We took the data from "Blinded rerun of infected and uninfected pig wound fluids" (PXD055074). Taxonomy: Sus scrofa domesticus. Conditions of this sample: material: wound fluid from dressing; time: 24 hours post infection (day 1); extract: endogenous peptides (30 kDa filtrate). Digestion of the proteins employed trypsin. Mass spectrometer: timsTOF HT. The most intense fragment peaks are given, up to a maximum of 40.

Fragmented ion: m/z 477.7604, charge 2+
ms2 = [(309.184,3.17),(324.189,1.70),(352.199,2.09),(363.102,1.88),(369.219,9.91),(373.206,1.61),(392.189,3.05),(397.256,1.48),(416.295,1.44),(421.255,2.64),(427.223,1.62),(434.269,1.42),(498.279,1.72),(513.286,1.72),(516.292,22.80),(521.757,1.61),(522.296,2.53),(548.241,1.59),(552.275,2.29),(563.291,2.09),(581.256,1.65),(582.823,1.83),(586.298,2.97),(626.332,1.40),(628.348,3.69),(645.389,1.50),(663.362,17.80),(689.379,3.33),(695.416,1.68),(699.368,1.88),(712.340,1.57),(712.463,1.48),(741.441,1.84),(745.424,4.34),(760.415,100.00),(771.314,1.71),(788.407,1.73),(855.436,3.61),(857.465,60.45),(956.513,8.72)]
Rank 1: PPPFFPPR
Match confidence: very high
Alternative assignments: none
Monoisotopic mass: 953.5123 Da | Error: -6.4 ppm | Explained intensity: 75% | Cleavages seen: 5 of 7 | Observed mass: 953.506 Da
Annotation: y3 (369.22) | y4 (516.29) | y5 (663.36) | y6 (760.42) | y7 (857.47) | b5 (586.30) | y3-NH3 (352.20) | y4-H2O (498.28)